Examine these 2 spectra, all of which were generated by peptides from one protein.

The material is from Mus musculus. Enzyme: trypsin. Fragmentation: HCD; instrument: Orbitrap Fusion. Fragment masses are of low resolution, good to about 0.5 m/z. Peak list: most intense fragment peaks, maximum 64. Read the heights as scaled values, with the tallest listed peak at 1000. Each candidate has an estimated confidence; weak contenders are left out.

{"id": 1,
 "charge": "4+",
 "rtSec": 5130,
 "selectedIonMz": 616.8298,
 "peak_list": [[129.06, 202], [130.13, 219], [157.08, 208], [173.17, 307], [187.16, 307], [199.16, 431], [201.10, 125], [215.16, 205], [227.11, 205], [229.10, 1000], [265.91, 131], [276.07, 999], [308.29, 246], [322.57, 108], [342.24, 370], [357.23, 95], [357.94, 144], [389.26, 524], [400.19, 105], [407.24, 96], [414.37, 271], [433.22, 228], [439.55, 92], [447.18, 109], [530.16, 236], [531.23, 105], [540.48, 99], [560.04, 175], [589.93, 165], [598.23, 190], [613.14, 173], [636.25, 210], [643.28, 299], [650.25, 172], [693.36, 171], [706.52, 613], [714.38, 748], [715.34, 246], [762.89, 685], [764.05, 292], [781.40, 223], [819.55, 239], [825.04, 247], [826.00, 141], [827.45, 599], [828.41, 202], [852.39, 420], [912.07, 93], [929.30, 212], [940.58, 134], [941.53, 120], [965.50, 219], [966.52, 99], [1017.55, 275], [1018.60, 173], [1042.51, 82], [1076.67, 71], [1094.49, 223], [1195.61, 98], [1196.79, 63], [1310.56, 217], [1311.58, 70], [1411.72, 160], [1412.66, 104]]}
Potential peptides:
1) RM(+15.99)EPIAIIITDTEISEFDVKK	99%
Fragment annotation: y5 at 636.25, y7 at 852.39, y8 at 965.50, y9 at 1094.49, y10 at 1195.61, y10²⁺ at 598.23, y11 at 1310.56, y12 at 1411.72, y12²⁺ at 706.52, y13²⁺ at 762.89, y14²⁺ at 819.55, b3 at 433.22, b4 at 530.16, b5 at 643.28, b6 at 714.38, b6²⁺ at 357.94, b7 at 827.45, b7²⁺ at 414.37, b8 at 940.58, y3-NH3 at 357.23, y9-H2O at 1076.67, a2 at 276.07, a1 or y1-H2O at 129.06, b4 isotope at 531.23, b6 isotope at 715.34, b7 isotope at 828.41, y8 isotope at 966.52, y10 isotope at 1196.79, y11 isotope at 1311.58, y12 isotope at 1412.66

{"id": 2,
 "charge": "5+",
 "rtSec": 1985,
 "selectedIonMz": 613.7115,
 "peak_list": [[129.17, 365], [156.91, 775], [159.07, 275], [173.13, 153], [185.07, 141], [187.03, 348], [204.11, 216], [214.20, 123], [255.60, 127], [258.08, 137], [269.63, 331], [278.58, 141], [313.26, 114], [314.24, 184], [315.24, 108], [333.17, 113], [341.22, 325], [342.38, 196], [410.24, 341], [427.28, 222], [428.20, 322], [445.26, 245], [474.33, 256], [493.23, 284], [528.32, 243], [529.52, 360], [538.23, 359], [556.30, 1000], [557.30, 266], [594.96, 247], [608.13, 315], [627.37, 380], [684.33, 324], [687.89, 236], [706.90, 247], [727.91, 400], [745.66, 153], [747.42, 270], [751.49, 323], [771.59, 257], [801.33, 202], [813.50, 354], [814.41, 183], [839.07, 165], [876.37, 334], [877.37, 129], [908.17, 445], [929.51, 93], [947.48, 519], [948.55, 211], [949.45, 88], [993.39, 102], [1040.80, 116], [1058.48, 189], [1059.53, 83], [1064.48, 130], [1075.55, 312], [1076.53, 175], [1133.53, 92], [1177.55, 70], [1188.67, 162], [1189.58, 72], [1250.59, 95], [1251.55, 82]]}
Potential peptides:
1) RALSQAGEATAGHPEEATVIQAESQAKEGK	99%
Fragment annotation: y2 at 204.11, y3 at 333.17, y7 at 747.42, y8 at 876.37, y9 at 947.48, y9²⁺ at 474.33, y10 at 1075.55, y11 at 1188.67, y11²⁺ at 594.96, y17²⁺ at 908.17, y20²⁺ at 1040.80, y21³⁺ at 727.91, y22³⁺ at 751.49, b3 at 341.22, b4 at 428.20, b5 at 556.30, b5²⁺ at 278.58, b6 at 627.37, b6²⁺ at 314.24, b7 at 684.33, b13 at 1250.59, b17²⁺ at 839.07, b21³⁺ at 706.90, y9-H2O at 929.51, y10-NH3 at 1058.48, b4-H2O at 410.24, a3 at 313.26, a5 at 528.32, a1 or y1-H2O at 129.17, b10²⁺ or b15³⁺ at 493.23, y10²⁺ or b5-H2O at 538.23, b8 or y24³⁺ at 813.50, y8 isotope at 877.37, y9 isotope at 948.55, y10 isotope at 1076.53, y11 isotope at 1189.58, b13 isotope at 1251.55

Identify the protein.
A-kinase anchor protein 5 (Akap5, D3YVF0).

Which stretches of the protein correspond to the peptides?
RALSQAGEATAGHPEEATVIQAESQAKEGK (318-347), RMEPIAIIITDTEISEFDVKK (652-672).

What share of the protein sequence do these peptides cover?
They cover 7% of the protein, 51 of its 745 residues.